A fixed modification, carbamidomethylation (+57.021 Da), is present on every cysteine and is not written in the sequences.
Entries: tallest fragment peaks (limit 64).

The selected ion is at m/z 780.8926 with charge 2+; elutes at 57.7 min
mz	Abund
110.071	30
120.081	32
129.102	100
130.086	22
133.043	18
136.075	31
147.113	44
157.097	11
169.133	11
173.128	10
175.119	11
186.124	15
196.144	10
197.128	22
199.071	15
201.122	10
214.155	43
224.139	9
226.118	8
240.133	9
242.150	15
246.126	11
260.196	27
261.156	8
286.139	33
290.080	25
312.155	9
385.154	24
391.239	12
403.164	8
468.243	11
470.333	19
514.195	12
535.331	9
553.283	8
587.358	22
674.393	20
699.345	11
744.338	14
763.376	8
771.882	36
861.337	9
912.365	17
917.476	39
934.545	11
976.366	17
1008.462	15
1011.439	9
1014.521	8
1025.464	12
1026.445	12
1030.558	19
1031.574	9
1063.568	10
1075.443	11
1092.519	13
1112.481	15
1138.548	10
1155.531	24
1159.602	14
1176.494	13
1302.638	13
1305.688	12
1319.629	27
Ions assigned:
* 147.113 = y1
* 260.196 = y2
* 391.239 = y3
* 587.358 = y5
* 674.393 = y6
* 917.476 = y8
* 1030.558 = y9
* 1159.602 = y10
* 1319.629 = y11
* 242.150 = b2
* 129.102 = y1-H2O
* 130.086 = y1-NH3
* 224.139 = b2-H2O
* 385.154 = b3-NH3
* 514.195 = b4-NH3
* 214.155 = a2
* 771.882 = parent-H2O^2+
* 403.164 = ICE internal
* 133.043 = immonium C(cam)
Top hit: QICEINESPVMLK
Est. probability: 99%
Alternative assignments: none found
Mods: only the fixed ones
Calculated monoisotopic mass: 1559.7688 Da
Mass error: +1.2 ppm
Share of listed intensity explained: 45%
Taxon: Nasonia vitripennis
Precursor neutral mass: 1559.771 Da
Order not shown by the fragments: Q1-I2, N6-E7, P9-V10

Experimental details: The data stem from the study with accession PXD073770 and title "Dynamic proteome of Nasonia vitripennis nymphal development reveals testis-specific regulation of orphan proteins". Sample species: Nasonia vitripennis. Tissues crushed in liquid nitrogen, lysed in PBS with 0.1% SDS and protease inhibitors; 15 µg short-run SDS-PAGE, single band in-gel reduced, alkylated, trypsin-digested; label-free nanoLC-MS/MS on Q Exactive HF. enzyme=trypsin. Measured on Q Exactive HF.